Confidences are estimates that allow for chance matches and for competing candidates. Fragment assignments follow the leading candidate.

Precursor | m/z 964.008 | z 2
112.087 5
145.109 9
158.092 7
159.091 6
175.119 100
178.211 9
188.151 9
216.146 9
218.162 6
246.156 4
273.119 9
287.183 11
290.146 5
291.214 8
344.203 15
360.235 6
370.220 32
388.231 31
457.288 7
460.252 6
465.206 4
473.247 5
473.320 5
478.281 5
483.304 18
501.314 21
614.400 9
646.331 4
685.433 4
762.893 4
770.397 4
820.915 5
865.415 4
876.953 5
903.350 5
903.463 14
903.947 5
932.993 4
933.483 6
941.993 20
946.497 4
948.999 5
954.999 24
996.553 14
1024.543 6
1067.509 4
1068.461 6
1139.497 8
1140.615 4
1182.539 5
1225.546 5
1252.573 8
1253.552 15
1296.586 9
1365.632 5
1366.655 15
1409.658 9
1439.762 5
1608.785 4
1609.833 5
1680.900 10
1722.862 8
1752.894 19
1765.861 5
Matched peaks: 175.119 [y1] | 370.220 [b3-H2O] | 388.231 [b3] | 954.999 [p-H2O(2+)] | 501.314 [b4] | 1752.894 [b16] | 483.304 [b4-H2O] | 903.463 [y8] | 996.553 [a9] | 287.183 [b2] | 273.119 [y2-NH3] | 145.109 [whole tag] | 1296.586 [y12-NH3] | 216.146 [b1] | 614.400 [b5] | 1409.658 [y13-NH3] | 188.151 [a1] | 158.092 [y1-NH3] | 159.091 [Imm-W] | 1024.543 [b9] | 360.235 [a3] | 460.252 [y4] | 112.087 [Imm-R-NH3] | 473.320 [a4] | 290.146 [y2] | 1225.546 [y11-NH3] | 820.915 [y15(2+)] | 685.433 [b6] | 646.331 [y5] | 770.397 [y14(2+)]
Peptide matches:
1) [iTRAQ4plex]-AATIIATSEGSLWGLDR + a sodium ion in place of a proton (+21.982 Da) (site open) | high, 90%
Taxon: Mus musculus | Neutral mass: 1926.001 Da

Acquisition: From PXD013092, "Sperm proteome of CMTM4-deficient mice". Species of origin: Mus musculus. Experimental condition: material: sperm; itraq mix: Cmtm4 knockout and wild type. Protease used: trypsin. The instrument used was Q Exactive.